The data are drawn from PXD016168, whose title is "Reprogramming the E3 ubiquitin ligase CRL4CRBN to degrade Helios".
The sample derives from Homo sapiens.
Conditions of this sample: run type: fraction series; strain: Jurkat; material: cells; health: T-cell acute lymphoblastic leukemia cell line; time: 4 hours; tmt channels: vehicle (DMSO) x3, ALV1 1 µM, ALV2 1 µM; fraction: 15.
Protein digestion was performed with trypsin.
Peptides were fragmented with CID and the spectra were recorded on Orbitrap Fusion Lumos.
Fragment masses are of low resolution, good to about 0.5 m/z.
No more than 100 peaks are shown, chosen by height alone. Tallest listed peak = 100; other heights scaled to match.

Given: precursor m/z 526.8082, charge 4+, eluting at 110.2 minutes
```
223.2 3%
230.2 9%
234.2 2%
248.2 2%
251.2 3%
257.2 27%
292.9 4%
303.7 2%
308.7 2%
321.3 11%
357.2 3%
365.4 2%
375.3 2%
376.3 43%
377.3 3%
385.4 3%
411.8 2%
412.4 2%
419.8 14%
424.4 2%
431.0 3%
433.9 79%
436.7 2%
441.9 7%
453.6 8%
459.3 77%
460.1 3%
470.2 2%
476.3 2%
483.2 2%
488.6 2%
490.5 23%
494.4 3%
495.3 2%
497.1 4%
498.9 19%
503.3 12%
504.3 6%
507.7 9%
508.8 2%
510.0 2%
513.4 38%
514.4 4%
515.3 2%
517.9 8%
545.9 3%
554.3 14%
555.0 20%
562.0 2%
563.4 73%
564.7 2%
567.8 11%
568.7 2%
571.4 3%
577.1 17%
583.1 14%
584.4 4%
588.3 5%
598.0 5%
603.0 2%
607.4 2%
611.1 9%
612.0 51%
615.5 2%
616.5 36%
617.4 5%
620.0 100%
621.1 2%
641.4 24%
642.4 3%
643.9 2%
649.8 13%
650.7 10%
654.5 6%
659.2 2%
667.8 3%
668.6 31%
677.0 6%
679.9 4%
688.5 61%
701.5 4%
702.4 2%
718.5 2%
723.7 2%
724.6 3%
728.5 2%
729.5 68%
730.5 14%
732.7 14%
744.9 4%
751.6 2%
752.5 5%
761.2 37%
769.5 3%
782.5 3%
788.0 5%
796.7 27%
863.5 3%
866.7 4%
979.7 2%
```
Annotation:
- y1 +K[TMT6plex], 376.3
- y2 +H, 513.4
- y2 2+, 257.2
- y3 +A, 584.4
- y4 +G, 641.4
- y4 2+, 321.3
- y5 +Q, 769.5
- y7 2+ +NI, 498.9
- y8 2+ +E, 563.4
- y9 2+ +I, 620.0
- y10 2+ +H, 688.5
- y10 3+, 459.3
- y11 2+ +I, 744.9
- b2 +[TMT6plex]-LC[Carbamidomethyl], 503.3
- b3 +L, 616.5
- b4 +I, 729.5
- b5 +H, 866.7
- b5 2+, 433.9
- b7 2+ +IE, 555.0
- b8 2+ +N, 612.0
- b9 2+ +I, 668.6
- b10 2+ +Q, 732.7
- b11 2+ +G, 761.2
- b12 2+ +A, 796.7
- b13 3+ +H, 577.1
- b6 2+ or y7-NH3 2+, 490.5
- y1 isotope, 377.3
- y2 isotope, 514.4
- b3 isotope, 617.4
- y4 isotope, 642.4
- b4 isotope, 730.5
Possible peptides: {"[TMT6plex]-LC[Carbamidomethyl]LIHIENIQGAHK[TMT6plex]": "99%"}
PTMs: a TMT 6/10/11-plex tag on the N-terminus, carbamidomethylation on C2 and a TMT 6/10/11-plex tag on K14
Molecular formula: C88[13C]8H160N24[15N]2O24S
Precursor error: +0.4 ppm
Intensity explained: 77%
Backbone bonds with an ion: 12 of 13
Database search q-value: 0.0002
Neutral mass: 2103.204 Da